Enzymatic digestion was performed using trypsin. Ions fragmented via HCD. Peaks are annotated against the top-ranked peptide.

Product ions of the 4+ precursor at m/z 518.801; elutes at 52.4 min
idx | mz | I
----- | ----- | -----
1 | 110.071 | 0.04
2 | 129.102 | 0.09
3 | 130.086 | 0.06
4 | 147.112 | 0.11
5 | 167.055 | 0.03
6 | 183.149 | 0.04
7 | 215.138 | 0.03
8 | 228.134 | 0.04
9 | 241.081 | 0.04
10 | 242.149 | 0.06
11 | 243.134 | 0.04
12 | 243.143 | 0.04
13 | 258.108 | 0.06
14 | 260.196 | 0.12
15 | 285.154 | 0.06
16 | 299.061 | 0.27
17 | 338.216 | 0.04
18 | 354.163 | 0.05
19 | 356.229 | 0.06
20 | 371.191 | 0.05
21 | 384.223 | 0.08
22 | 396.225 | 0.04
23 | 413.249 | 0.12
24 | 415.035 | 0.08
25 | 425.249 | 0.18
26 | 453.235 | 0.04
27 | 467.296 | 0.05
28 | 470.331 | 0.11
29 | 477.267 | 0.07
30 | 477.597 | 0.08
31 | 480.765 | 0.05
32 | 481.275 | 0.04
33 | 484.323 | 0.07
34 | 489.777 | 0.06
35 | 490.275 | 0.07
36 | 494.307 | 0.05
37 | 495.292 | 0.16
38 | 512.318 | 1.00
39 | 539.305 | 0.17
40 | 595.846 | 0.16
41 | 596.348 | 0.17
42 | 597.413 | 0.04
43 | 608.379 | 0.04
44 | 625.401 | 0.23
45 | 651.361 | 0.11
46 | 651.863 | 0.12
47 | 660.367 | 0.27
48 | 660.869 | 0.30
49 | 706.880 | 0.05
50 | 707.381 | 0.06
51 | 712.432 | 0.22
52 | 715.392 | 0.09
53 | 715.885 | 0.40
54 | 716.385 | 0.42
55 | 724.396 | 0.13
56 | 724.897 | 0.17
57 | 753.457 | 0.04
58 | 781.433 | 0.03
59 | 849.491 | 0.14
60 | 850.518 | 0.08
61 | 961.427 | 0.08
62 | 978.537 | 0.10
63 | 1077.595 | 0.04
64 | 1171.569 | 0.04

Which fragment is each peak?
147.112 (y1+); 260.196 (y2+); 470.331 (y4+); 712.432 (y7+); 849.491 (y8+); 425.249 (y8++); 978.537 (y9+); 1077.595 (y10+); 539.305 (y10++); 595.846 (y11++); 660.367 (y12++); 724.396 (y13++); 243.143 (b2+); 356.229 (b3+); 413.249 (b4+); 512.318 (b5+); 625.401 (b6+); 753.457 (b7+); 129.102 (y1-H2O+); 130.086 (y1-NH3+); 480.765 (y9-H2O++); 651.361 (y12-H2O++); 715.392 (y13-H2O++); 715.885 (y13-NH3++); 338.216 (b3-H2O+); 396.225 (b4-NH3+); 494.307 (b5-H2O+); 495.292 (b5-NH3+); 608.379 (b6-NH3+); 484.323 (a5+); 215.138 (EL-CO internal); 228.134 (NL internal); 242.149 (IQ internal); 243.134 (EL internal); 258.108 (QE internal); 285.154 (NLG internal); 371.191 (IQE internal); 384.223 (NLGV internal); 110.071 (Imm-H); 596.348 (y11++ iso1); 651.863 (y12-H2O++ iso1); 660.869 (y12++ iso1); 716.385 (y13-NH3++ iso1); 724.897 (y13++ iso1)

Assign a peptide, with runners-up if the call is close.
* KNLGVIQELVEHGANPLLK | confident, 99%